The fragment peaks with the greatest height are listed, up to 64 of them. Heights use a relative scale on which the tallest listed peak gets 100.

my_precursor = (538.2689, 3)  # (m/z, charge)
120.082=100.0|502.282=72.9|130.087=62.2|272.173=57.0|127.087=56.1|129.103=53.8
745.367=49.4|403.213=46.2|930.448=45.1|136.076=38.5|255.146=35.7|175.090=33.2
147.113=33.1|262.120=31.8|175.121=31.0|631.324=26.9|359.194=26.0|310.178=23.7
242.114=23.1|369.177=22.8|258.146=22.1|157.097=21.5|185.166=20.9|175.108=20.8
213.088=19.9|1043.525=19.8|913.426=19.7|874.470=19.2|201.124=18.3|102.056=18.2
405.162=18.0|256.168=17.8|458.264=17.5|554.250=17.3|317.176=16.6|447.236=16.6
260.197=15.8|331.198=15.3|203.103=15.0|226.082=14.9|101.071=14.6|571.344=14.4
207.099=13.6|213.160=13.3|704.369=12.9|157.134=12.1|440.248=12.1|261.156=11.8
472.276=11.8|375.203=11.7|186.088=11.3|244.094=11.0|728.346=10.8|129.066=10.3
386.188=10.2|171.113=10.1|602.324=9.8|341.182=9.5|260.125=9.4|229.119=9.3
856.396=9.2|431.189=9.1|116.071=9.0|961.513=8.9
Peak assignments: Imm-E at 102.056, Imm-F at 120.082, y1-H2O at 129.103, y1-NH3 at 130.087, Imm-Y at 136.076, y1 at 147.113, b2 at 262.120, y2 at 310.178, b3 at 375.203, y4 at 554.250
Interpretation: FNLVENGTAIDEYK
Certainty: strong
PTMs: none; Explained intensity: 26%; Precursor neutral mass: 1611.785 Da
Probable co-eluting peptide: TTGVVILGQNEVMPR (3+), giving y1 at 175.121, b2 at 203.103, b3 at 260.125, y2 at 272.173, b4 at 359.194, y3 at 403.213, b5 at 458.264, y4 at 502.282, b6 at 571.344, y5 at 631.324, y6 at 745.367, y8 at 930.448

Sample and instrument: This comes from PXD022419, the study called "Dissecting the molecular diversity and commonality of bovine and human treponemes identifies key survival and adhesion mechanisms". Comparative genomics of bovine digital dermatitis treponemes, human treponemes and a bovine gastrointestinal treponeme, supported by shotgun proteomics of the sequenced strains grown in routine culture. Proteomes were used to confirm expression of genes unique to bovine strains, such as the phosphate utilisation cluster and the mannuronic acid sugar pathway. Recorded for this sample: material: cell pellet. Enzymatic digestion was performed using trypsin. Tandem mass spectra were obtained on Q Exactive.